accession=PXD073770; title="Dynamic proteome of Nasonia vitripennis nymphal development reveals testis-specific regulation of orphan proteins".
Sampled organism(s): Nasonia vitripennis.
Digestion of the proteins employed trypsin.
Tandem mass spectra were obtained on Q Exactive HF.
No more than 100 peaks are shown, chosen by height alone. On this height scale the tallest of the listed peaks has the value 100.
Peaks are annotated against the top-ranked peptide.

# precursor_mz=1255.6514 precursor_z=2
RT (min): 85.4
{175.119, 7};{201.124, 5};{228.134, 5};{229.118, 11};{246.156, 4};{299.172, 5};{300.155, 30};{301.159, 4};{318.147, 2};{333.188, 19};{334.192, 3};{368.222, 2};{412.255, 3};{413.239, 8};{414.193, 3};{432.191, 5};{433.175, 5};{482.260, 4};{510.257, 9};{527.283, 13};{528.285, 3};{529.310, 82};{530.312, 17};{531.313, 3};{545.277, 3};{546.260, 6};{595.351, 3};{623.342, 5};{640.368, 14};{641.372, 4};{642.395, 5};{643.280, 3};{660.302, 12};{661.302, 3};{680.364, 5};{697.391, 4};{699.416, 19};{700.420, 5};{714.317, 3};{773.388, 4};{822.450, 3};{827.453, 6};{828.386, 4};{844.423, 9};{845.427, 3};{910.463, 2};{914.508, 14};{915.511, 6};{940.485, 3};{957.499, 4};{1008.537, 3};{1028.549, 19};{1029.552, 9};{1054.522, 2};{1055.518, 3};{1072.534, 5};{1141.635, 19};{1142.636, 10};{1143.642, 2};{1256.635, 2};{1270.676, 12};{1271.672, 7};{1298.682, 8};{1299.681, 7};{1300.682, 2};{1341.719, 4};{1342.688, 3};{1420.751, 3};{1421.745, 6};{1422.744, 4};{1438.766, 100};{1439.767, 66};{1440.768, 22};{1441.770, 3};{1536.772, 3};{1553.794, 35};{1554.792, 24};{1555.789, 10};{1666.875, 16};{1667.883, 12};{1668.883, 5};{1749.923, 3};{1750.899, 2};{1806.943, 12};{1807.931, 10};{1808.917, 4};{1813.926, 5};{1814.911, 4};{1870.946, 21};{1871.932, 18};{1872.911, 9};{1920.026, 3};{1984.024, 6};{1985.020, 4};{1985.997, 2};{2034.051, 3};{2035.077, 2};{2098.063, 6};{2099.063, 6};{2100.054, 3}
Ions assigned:
ion	m/z
y1 +R	175.119
y2 +A	246.156
y3 +S	333.188
y5 +PV	529.310
y6 +L	642.395
y7 +G	699.416
y9 +SQ	914.508
y10 +N	1028.549
y11 +L	1141.635
y12 +E	1270.676
y13 +A	1341.719
y14 +P	1438.766
y15 +D	1553.794
y16 +L	1666.875
y17 +M(+15.99)	1813.926
y18 +G	1870.946
y19 +L	1984.024
y20 +N	2098.063
b2 +DL	229.118
b3 +A	300.155
b4 +I	413.239
b5 +N	527.283
b6 +L	640.368
b7 +G	697.391
b8 +M(+15.99)	844.423
b9 +L	957.499
b10 +D	1072.534
y14-18	1420.751
y14-17	1421.745
y15-17	1536.772
y17-64	1749.923
y18-64	1806.943
y19-64	1920.026
y20-64	2034.051
b5-17	510.257
b6-17	623.342
b7-17	680.364
b9-17	940.485
b10-64	1008.537
b10-18	1054.522
b10-17	1055.518
a2	201.124
internal IN	228.134
internal AIN	299.172
internal LGM(+15.99)	318.147
internal LAIN	412.255
internal NLGM(+15.99)	432.191
internal GM(+15.99)LD	433.175
b3+i	301.159
y3+i	334.192
b5+i	528.285
y5+i	530.312
y5+2i	531.313
b6+i	641.372
y7+i	700.420
b8+i	845.427
y9+i	915.511
y10+i	1029.552
y11+i	1142.636
y11+2i	1143.642
y12+i	1271.672
y14-17+i	1422.744
y14+i	1439.767
y14+2i	1440.768
y14+3i	1441.770
y15+i	1554.792
y15+2i	1555.789
y16+i	1667.883
y16+2i	1668.883
y18-64+i	1807.931
y19+i	1985.020
y20+i	2099.063
y20+2i	2100.054
Best candidate: DLAINLGM(+15.99)LDPAELNSQGLPVSAR
Estimated probability: 0.99
Modified residues: oxidation on M8
Elemental formula: C107H180N30O37S
Theoretical neutral mass: 2509.2846 Da
Error: +1.4 ppm
Explained intensity: 87%
Bond coverage: 20 of 23
From protein: 1-Cys peroxiredoxin (100117827, A0A7M7H1T5)
Position in protein: 105-128
Taxon: Nasonia vitripennis
Order taken from the database: D1-L2, S16-Q17, P20-V21